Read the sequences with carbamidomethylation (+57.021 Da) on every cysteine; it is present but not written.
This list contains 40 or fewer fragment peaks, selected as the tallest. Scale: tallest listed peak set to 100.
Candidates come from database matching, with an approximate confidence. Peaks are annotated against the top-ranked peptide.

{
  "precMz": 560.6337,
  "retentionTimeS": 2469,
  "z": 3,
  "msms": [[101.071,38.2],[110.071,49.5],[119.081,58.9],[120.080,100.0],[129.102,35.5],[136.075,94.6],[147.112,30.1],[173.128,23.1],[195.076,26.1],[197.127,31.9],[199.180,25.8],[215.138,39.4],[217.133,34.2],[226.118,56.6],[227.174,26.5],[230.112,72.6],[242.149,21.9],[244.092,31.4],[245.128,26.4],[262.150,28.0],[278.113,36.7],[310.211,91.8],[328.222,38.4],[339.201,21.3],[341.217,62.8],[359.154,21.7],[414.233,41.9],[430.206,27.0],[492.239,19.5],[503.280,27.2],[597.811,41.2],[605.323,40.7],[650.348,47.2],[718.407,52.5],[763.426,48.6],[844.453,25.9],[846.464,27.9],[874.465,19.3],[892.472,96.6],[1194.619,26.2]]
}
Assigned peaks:
  262.150 y2+
  492.239 y4+
  605.323 y5+
  718.407 y6+
  846.464 y7+
  1194.619 y10+
  597.811 y10++
  245.128 b2+
  217.133 a2+
  310.211 int LIT-H2O
  328.222 int LIT
  339.201 int PQI
  101.071 immonium Q
  110.071 immonium H
  120.080 immonium F
Match: FPQIPNHQLITESR [0.99]
Mods: none; Elemental formula: C75H118N22O22; Bond coverage: 7 of 13

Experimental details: Sample organism: Actinia fragacea. Peptides were produced with trypsin as the protease. Which instrument? Q Exactive HF.